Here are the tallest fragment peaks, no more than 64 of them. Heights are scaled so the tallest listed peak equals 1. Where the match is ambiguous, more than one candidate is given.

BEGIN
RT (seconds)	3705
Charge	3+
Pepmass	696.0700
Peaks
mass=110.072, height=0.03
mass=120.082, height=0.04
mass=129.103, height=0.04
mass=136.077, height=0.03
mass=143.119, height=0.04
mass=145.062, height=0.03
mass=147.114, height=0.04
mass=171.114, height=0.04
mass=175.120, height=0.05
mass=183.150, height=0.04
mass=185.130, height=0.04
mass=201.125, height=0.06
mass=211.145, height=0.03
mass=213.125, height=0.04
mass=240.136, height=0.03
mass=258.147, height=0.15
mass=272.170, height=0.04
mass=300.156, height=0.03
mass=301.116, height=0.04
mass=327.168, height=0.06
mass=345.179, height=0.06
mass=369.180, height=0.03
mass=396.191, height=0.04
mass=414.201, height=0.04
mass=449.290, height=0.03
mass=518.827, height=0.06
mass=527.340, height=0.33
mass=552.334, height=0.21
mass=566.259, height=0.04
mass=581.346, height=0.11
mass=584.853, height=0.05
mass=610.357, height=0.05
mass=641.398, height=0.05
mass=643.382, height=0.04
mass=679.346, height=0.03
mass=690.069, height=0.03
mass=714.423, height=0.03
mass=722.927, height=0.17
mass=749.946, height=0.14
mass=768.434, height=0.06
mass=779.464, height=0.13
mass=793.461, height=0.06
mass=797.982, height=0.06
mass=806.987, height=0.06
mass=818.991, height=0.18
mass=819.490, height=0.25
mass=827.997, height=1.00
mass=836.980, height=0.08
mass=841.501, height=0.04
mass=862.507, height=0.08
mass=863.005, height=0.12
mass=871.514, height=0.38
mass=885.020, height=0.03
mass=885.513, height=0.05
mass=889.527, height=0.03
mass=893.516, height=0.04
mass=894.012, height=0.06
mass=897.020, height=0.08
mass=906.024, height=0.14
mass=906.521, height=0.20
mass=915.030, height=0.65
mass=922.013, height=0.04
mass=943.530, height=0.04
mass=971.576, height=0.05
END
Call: SGLSSPIYIDLRGIVSRPR (99%)
Modifications: none
Chemical formula: C92H156N28O27
Error: +9.0 ppm
Share of listed intensity explained: 73%
From protein: Uridine 5'-monophosphate synthase (UMPS, P11172)
Organism: Homo sapiens
Peak labels: Imm-Y (136.077) | int. GL-CO (143.119) | b2 (145.062) | int. GL (171.114) | y1 (175.120) | int. PI-CO (183.150) | int. LS (201.125) | int. PI (211.145) | b3-H2O (240.136) | b3 (258.147) | y2 (272.170) | b4-H2O (327.168) | b4 (345.179) | b5-H2O (414.201) | y9-NH3²⁺ (518.827) | y9²⁺ (527.340) | y10²⁺ (584.853) | y16³⁺ (610.357) | y11²⁺ (641.398) | p-H2O³⁺ (690.069) | y12²⁺ (722.927) | y13²⁺ (779.464) | y14-H2O²⁺ (818.991) | y14-NH3²⁺ (819.490) | y14²⁺ (827.997) | y15-H2O²⁺ (862.507) | y15-NH3²⁺ (863.005) | y15²⁺ (871.514) | y16-H2O²⁺ (906.024) | y16-NH3²⁺ (906.521) | y16²⁺ (915.030) | y17²⁺ (971.576)

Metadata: Sample: Homo sapiens. Digestion was done with trypsin. Fragmentation mode: HCD.